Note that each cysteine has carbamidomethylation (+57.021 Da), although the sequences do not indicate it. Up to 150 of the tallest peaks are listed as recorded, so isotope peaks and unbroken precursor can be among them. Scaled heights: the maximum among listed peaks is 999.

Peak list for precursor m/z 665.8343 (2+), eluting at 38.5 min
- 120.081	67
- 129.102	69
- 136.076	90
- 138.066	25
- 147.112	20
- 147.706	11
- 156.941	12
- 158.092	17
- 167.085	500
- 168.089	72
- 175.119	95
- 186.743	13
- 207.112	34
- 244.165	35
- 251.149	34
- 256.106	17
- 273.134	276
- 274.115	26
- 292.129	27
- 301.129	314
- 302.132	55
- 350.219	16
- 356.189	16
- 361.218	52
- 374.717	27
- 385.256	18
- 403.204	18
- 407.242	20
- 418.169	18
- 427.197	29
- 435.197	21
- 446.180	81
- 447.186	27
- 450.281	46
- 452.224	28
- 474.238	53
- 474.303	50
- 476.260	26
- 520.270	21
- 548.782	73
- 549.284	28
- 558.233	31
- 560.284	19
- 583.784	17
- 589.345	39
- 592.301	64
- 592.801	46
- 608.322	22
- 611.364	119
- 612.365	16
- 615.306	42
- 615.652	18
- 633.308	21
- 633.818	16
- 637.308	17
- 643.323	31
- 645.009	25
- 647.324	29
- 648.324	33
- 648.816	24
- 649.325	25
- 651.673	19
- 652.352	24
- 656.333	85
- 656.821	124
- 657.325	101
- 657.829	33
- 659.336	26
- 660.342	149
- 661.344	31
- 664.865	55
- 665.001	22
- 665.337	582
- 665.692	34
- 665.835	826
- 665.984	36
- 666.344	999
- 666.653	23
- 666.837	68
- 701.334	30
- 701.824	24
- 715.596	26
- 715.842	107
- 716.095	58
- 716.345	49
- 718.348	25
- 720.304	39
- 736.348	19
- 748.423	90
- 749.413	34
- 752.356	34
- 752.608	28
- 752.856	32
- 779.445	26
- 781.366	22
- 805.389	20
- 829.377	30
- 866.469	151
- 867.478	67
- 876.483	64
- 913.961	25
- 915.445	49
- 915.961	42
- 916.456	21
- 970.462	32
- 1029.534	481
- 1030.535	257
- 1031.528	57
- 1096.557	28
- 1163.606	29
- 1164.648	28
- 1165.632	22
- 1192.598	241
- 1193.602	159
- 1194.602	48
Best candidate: FSGYQHHLSVR, 99%
Elemental formula: C60H87N19O16; Monoisotopic mass: 1329.6578 Da; Error: -2.8 ppm; Share of listed intensity explained: 25%; Cleavages seen: 9 of 10; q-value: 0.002; From protein: Ceroid-lipofuscinosis neuronal protein 6 (CLN6, Q9NWW5); Location: 139-149; Species: Homo sapiens; Neutral mass: 1329.654 Da; Peptide ends: one end was not made by the enzyme
Assignments: immonium F = 120.08, immonium Y = 136.08, y1-NH3+ = 158.09, y1+ = 175.12, a2+ = 207.11, b3-H2O+ = 274.12, b3+ = 292.13, y3+ = 361.22, y6++ = 374.72, y4+ = 474.30, y8++ = 520.27, y9++ = 548.78, y9++ M+1 = 549.28, y10-NH3++ = 583.78, y10++ = 592.30, y10++ M+1 = 592.80, y5+ = 611.36, y5+ M+1 = 612.37, prec-H2O++ = 656.82, prec-H2O++ M+1 = 657.33, prec-H2O++ M+2 = 657.83, prec++ = 665.84, b6+ = 720.30, y6+ = 748.42, y7+ = 876.48, b8+ = 970.46, y9+ = 1096.56

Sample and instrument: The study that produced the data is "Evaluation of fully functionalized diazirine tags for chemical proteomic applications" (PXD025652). Sample source (organism): Homo sapiens. Photo-affinity labeling with fully functionalized diazirine tags was used to compare the proteins captured by different tags and probes in human cells. Labeled proteins were enriched on streptavidin and quantified by TMT 10-plex proteomics. Click to biotin-azide, streptavidin enrichment, on-bead trypsin digestion, TMT10 labeling, high-pH fractionation, nanoLC on Orbitrap Fusion Lumos with MS3 quantification. The proteins had been digested by trypsin. Acquisition details: instrument Orbitrap Fusion Lumos, fragmentation HCD.